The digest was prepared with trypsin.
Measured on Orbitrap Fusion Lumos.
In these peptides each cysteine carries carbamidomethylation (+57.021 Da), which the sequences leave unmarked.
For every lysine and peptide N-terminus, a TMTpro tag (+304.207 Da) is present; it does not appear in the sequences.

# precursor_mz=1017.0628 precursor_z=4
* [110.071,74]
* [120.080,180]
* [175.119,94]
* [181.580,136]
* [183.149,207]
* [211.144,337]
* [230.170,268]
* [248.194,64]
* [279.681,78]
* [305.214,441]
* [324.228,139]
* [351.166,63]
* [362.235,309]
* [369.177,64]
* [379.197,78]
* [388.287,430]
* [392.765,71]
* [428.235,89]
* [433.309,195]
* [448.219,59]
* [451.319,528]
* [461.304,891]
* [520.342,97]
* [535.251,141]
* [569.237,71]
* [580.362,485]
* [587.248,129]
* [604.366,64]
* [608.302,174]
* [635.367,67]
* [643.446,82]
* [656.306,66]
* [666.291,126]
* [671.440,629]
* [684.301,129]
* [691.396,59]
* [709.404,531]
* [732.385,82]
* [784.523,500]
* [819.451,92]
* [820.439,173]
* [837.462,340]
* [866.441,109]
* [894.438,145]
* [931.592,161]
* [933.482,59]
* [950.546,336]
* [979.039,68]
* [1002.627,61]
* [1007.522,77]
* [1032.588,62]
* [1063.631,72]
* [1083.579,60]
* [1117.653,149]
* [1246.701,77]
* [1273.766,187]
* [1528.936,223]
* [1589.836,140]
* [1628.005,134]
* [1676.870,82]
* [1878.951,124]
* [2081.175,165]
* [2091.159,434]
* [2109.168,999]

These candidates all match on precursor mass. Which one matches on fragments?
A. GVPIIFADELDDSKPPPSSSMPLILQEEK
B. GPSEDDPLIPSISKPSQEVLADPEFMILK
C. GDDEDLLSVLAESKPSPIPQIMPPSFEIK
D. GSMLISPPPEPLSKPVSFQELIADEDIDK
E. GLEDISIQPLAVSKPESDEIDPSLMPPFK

Choice A, GVPIIFADELDDSKPPPSSSMPLILQEEK. b and y ions matched to peaks: 19 for A, 2 for B, 2 for C, 2 for D and 4 for E.

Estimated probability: 99%
Labelled peaks:
imm. F 120.080
PI-CO internal 183.149
PI internal 211.144
intact tag 305.214
PII internal 324.228
b1 362.235
PPSS internal 369.177
PPPS internal 379.197
a2 433.309
y1 451.319
b2 461.304
SK internal 520.342
y2 580.362
PPSSSM internal 587.248
DSK internal 635.367
a4 643.446
b4 671.440
y3-H2O 691.396
y3 709.404
b5 784.523
y4-H2O 819.451
y4-NH3 820.439
y4 837.462
b6 931.592
y5 950.546
y15++ 979.039
b7 1002.627
y6 1063.631
b8 1117.653
b9 1246.701
y8 1273.766
b12 1589.836
b13 1676.870
a14 2081.175
b14-H2O 2091.159
b14 2109.168